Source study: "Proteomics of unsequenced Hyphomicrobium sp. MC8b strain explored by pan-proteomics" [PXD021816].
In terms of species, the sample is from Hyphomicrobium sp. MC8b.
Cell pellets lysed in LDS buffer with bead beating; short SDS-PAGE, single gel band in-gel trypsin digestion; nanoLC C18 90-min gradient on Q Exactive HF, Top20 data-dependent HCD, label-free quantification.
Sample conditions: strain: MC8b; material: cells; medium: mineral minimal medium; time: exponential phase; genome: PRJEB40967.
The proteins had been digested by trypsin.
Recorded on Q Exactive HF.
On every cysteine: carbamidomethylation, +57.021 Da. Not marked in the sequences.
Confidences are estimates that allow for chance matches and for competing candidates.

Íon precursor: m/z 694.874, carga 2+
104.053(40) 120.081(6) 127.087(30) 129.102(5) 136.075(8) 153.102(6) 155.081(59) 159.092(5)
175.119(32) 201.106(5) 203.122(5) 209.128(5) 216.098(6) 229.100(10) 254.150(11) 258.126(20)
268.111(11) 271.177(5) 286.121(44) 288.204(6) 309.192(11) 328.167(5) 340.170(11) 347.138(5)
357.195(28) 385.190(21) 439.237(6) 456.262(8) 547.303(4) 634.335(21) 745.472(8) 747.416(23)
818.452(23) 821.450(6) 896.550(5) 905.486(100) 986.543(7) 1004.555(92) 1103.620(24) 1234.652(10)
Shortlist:
* GPMVVSALSQMLR (0.99)
Monoisotopic mass: 1387.7316 Da
Intensity explained: 86%
Bond coverage: 10 of 12
Precursor neutral mass: 1387.733 Da
Peaks accounted for:
175.12: y1 +R
288.20: y2 +L
547.30: y4 +QM
634.34: y5 +S
747.42: y6 +L
818.45: y7 +A
905.49: y8 +S
1004.56: y9 +V
1103.62: y10 +V
1234.65: y11 +M
155.08: b2 +GP
286.12: b3 +M
385.19: b4 +V
271.18: y2-NH3
986.54: y9-H2O
268.11: b3-H2O
127.09: a2
258.13: a3
357.20: a4
201.11: int(PM-CO)
216.10: int(SQ)
229.10: int(PM)
328.17: int(PMV)
347.14: int(SQM)
104.05: Imm-M